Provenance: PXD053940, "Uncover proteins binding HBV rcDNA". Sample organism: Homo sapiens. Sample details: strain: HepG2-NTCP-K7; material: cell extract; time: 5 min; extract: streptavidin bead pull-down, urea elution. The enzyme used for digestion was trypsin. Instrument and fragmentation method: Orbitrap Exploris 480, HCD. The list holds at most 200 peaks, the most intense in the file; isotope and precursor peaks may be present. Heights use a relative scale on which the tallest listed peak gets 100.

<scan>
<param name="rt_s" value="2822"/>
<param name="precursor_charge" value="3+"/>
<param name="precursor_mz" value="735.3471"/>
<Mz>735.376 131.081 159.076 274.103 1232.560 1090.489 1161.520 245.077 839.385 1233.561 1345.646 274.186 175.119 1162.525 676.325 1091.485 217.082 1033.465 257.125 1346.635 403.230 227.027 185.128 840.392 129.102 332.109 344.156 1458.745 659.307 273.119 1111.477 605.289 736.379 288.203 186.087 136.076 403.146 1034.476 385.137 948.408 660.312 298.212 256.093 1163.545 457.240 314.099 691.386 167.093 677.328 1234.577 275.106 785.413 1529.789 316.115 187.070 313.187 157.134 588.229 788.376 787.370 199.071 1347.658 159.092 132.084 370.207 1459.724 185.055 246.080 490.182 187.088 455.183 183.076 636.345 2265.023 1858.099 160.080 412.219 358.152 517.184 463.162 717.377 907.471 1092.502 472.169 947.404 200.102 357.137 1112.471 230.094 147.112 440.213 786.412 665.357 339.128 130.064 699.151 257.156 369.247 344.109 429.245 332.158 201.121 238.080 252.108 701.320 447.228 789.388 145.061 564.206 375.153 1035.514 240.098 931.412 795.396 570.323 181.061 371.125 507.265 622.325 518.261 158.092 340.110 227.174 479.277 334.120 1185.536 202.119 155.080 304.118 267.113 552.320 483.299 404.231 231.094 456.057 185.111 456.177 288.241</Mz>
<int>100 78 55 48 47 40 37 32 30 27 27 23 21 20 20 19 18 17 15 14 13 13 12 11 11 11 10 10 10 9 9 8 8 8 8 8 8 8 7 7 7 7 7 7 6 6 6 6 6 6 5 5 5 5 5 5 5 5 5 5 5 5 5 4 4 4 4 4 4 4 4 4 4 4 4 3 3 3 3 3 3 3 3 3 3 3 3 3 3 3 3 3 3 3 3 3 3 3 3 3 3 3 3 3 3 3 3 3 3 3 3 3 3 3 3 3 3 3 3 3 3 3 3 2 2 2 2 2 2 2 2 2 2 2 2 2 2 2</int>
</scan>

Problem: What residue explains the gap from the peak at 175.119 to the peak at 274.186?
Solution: The match is valine (V): gap 99.067, residue mass 99.068.

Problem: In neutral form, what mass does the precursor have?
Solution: Evaluating 3 × (m/z − 1.00728) gives 2203.019 Da.

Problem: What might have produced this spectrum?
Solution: SADESGQALLAAGH[Carbamidomethyl]YASDEVR (0.90)

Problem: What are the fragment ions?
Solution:
ion	m/z
a2	131.081
a2 13C	132.084
Y immonium	136.076
int SG	145.061
int AL-CO	157.134
y1-NH3	158.092
b2	159.076
b2 13C	160.080
y1	175.119
int AL	185.128
int GQ	186.087
int AD	187.070
int ES-H2O	199.071
int QA	200.102
y3²⁺	202.119
int ES	217.082
int LL	227.174
int DE	245.077
int DE 13C	246.080
int GH[Carbamidomethyl]	252.108
b3-H2O	256.093
int GQA	257.125
y2-NH3	257.156
int SGQ	273.119
b3	274.103
y2	274.186
b3 13C	275.106
int ALL	298.212
int QAL	313.187
int DES-H2O	314.099
int ADE	316.115
int DES	332.109
int SGQA	344.156
int H[Carbamidomethyl]Y	358.152
int ALLA	369.247
int GQAL	370.207
a4	375.153
b4-H2O	385.137
b4	403.146
y3	403.230
y3 13C	404.231
b5-H2O	472.169
b5	490.182
y4	518.261
y5	605.289
y6-NH3	659.307
y6-NH3 13C	660.312
y6	676.325
y6 13C	677.328
y7	839.385
y7 13C	840.392
y8	1033.465
y8 13C	1034.476
y9	1090.489
y9 13C	1091.485
y10	1161.520
y10 13C	1162.525
y11	1232.560
y11 13C	1233.561
y12	1345.646
y13	1458.745
y14	1529.789

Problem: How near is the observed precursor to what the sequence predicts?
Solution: The error is +2.4 ppm, given a calculated m/z of 735.3453.